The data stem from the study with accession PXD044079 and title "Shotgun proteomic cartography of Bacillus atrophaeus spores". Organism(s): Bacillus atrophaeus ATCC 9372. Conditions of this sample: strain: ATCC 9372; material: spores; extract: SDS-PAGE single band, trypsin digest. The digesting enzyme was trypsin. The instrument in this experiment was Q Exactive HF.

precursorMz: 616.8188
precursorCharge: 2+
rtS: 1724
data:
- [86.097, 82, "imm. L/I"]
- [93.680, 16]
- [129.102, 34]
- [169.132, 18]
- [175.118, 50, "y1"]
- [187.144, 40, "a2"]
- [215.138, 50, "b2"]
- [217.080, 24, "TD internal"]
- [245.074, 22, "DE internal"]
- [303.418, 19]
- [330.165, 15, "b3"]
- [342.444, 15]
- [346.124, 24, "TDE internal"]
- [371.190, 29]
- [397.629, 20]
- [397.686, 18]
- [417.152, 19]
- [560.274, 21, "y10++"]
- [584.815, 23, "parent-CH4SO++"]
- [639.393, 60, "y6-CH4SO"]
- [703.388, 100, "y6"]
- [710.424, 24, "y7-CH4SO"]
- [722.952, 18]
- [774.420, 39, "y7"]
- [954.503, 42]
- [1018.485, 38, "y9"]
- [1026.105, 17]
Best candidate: LTDEAPM[Oxidation]VGKR (0.99)
Molecular formula: C51H89N15O18S; Monoisotopic mass: 1231.6231 Da; Error: -0.0 ppm; Matched intensity: 70%; Backbone bonds with an ion: 6 of 10; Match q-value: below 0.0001; From protein: DEAD-box ATP-dependent RNA helicase CshA (cshA, A0ABM5M4I0); Species: Bacillus atrophaeus; Measured neutral mass: 1231.623 Da; Order not shown by the fragments: P6-K10